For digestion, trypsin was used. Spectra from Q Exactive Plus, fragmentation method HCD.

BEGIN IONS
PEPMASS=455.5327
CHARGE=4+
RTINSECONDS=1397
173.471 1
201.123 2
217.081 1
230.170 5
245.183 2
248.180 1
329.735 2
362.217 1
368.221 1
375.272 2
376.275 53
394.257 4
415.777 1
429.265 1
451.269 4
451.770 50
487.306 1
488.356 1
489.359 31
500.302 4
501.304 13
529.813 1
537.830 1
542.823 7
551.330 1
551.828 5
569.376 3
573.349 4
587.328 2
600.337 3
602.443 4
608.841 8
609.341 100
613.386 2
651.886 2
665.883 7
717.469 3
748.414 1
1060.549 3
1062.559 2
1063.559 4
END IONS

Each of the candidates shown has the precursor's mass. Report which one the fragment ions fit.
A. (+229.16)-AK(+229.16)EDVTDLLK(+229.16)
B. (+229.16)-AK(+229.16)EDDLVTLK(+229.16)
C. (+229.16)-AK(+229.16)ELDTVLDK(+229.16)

Option A: (+229.16)-AK(+229.16)EDVTDLLK(+229.16). Number of matched b and y ions: 12 for A, 7 for B and 3 for C.

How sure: confident
Fragment annotation: internal VT 201.123; internal TD 217.081; intact tag 230.170; y2^2 245.183; b2^2 329.735; y1 376.275; b3^2 394.257; b4^2 451.770; internal K(+229.16)E 487.306; y2 489.359; b5^2 501.304; b6-H2O^2 542.823; b6^2 551.828; b7-H2O^2 600.337; y3 602.443; b7^2 609.341; b8^2 665.883; y4 717.469